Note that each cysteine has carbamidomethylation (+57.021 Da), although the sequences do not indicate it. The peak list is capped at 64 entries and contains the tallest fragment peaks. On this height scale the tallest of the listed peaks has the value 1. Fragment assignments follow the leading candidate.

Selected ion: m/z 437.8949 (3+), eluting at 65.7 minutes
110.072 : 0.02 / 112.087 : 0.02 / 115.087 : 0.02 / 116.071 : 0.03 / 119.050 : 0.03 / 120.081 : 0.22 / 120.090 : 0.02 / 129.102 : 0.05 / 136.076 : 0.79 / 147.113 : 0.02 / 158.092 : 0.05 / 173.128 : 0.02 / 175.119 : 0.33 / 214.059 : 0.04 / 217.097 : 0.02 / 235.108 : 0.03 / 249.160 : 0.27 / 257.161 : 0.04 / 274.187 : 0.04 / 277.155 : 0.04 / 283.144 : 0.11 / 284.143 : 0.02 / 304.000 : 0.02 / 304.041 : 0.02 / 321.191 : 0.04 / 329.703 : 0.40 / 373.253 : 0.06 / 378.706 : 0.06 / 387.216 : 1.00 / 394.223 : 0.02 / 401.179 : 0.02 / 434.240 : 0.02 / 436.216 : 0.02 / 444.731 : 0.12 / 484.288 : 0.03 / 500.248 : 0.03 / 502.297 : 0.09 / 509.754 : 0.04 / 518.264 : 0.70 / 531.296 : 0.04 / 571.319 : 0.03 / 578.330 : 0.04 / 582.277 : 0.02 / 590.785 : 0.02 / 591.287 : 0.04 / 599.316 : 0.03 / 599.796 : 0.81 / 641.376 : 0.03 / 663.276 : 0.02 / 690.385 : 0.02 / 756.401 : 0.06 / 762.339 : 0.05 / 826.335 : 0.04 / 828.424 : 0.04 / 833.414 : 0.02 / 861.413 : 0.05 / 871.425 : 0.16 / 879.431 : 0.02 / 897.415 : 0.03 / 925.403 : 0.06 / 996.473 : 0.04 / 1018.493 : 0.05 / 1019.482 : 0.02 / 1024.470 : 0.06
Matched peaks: 112.087 = imm(R-NH3), 120.081 = imm(F), 136.076 = imm(Y), 158.092 = y1-NH3+, 175.119 = y1+, 249.160 = a2+, 257.161 = y2-NH3+, 274.187 = y2+, 277.155 = b2+, 321.191 = y5-NH3++, 329.703 = y5++, 373.253 = y3+, 378.706 = y6-NH3++, 387.216 = y6++, 401.179 = internal DRE, 436.216 = y7-NH3++, 444.731 = y7++, 484.288 = y4-H2O+, 500.248 = internal DREV, 502.297 = y4+, 509.754 = y8-NH3++, 518.264 = y8++, 590.785 = y9-H2O++, 591.287 = y9-NH3++, 599.796 = y9++, 641.376 = y5-NH3+, 756.401 = y6-NH3+, 871.425 = y7-NH3+, 1018.493 = y8-NH3+
Best match: IYFDDREVVR
Confidence: 99%
Modified residues: none
Elemental formula: C59H90N16O18
Calculated mass: 1310.6619 Da
Mass error: +0.7 ppm
Share of listed intensity explained: 83%
Bonds covered: 9 of 9
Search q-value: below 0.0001
From protein: UDP-N-acetylmuramoyl-L-alanyl-D-glutamate--2,6-diaminopimelate ligase (murE, A0ABN0BB76)
Position in protein: 450-459
Observed mass: 1310.663 Da
Order not fixed by the main ion series: none

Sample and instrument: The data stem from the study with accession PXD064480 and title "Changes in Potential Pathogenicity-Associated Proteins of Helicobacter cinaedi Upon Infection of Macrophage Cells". Species of origin: Helicobacter cinaedi CCUG 18818 = ATCC BAA-847. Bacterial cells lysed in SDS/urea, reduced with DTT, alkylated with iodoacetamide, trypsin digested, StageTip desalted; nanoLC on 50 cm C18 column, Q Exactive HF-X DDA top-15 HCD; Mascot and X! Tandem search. The digestion used trypsin.